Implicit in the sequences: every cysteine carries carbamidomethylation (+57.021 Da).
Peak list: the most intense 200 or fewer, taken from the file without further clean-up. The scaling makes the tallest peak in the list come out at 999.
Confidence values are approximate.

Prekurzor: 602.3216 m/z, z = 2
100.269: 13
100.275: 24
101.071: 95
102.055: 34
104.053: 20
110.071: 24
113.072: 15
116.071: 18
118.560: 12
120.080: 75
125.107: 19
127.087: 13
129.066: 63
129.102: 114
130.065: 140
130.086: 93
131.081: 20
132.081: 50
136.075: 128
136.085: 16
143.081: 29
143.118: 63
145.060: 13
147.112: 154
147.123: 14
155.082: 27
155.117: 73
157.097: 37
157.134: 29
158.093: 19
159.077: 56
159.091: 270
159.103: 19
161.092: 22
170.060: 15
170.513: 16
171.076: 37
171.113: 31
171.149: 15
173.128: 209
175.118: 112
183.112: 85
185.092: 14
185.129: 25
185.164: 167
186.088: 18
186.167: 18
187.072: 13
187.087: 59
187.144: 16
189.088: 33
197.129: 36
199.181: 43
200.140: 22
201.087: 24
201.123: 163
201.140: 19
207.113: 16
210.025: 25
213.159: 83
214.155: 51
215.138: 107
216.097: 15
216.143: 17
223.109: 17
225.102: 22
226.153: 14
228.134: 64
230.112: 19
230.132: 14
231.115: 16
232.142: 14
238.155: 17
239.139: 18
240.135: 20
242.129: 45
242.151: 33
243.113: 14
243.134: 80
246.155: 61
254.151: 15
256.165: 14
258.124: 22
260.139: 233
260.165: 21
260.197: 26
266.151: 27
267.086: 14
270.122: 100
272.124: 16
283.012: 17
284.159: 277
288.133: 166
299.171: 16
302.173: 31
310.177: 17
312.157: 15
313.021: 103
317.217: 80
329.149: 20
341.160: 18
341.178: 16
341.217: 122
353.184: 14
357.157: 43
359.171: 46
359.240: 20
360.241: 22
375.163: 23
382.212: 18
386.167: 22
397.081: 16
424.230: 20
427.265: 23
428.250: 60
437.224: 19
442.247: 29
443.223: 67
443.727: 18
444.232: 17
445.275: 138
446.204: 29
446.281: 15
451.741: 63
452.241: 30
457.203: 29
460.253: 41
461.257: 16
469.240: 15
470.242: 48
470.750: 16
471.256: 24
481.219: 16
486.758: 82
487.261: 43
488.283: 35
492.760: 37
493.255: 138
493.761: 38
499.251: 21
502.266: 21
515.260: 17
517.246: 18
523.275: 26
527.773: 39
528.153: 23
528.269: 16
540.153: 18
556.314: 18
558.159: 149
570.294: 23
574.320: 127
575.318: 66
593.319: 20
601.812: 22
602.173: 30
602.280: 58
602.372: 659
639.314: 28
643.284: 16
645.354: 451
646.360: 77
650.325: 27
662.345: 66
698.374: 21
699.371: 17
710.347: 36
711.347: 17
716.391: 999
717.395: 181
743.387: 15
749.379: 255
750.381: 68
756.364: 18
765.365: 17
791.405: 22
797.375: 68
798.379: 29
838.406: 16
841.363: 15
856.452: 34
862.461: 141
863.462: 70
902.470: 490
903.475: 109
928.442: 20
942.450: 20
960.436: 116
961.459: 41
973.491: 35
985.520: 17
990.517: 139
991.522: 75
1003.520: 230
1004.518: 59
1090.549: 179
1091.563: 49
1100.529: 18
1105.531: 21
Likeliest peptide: LSTWAAEQGIK [0.99]
Modifications: none; Molecular formula: C54H86N14O17; Calculated monoisotopic mass: 1202.6295 Da; Share of listed intensity explained: 52%; Backbone bonds with an ion: 10 of 10; Neutral mass: 1202.629 Da; Order taken from the database: none
Marked peaks: Q immonium (101.071), E immonium (102.055), y1-H2O+ (129.102), y1-NH3+ (130.086), internal AA (143.081), internal GI-CO (143.118), y1+ (147.112), internal QG-CO (158.093), W immonium (159.091), internal ST-CO (161.092), internal ST-H2O (171.076), internal GI (171.113), a2+ (173.128), b2-H2O+ (183.112), internal QG (186.088), internal ST (189.088), internal AE (201.087), b2+ (201.123), internal WA (258.124), internal TW-CO (260.139), y2+ (260.197), internal TW-H2O (270.122), internal AAE (272.124), b3-H2O+ (284.159), internal TW (288.133), internal QGI (299.171), b3+ (302.173), y3+ (317.217), internal TWA-H2O (341.160), internal STW-H2O (357.157), internal TWA (359.171), internal STW (375.163), internal AEQG (386.167), y4-H2O+ (427.265), y4-NH3+ (428.250), y8-NH3++ (443.223), y8-NH3++ iso1 (443.727), y8-NH3++ iso2 (444.232), y4+ (445.275), internal STWA (446.204), y4+ iso1 (446.281), y8++ (451.741), y8++ iso1 (452.241), b4-H2O+ (470.242), y9-H2O++ (493.255), y9-H2O++ iso1 (493.761), y9++ (502.266), y5+ (574.320), p-H2O++ (593.319), y6+ (645.354), y6+ iso1 (646.360), y7-H2O+ (698.374), y7-H2O+ iso1 (699.371), y7+ (716.391), y7+ iso1 (717.395), y8+ (902.470), y8+ iso1 (903.475), y9+ (1003.520), y9+ iso1 (1004.518), y10+ (1090.549)
Apparently also in the isolation window: IVQISSSIEAR, charge 2, m/z 601.84; its peaks: y1+ (175.118), b2+ (213.159), y2+ (246.155), b3+ (341.217), y4+ (488.283), y6+ (662.345), y7+ (749.379), y8+ (862.461), y9+ (990.517)

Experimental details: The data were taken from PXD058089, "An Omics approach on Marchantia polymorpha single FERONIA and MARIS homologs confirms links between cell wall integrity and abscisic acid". Biological source: Marchantia polymorpha. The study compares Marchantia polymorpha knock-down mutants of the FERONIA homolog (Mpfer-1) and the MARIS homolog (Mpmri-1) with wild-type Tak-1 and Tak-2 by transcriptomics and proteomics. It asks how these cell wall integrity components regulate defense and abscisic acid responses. Sample details: run type: fraction series; material: thallus with rhizoids; pooled conditions: Tak-1, Tak-2, Mpfer-1, Mpmri-1; extract: strong cation exchange fractionation; fraction: SCX fraction 7. Protein cleavage by trypsin. Measured on Q Exactive Plus (HCD).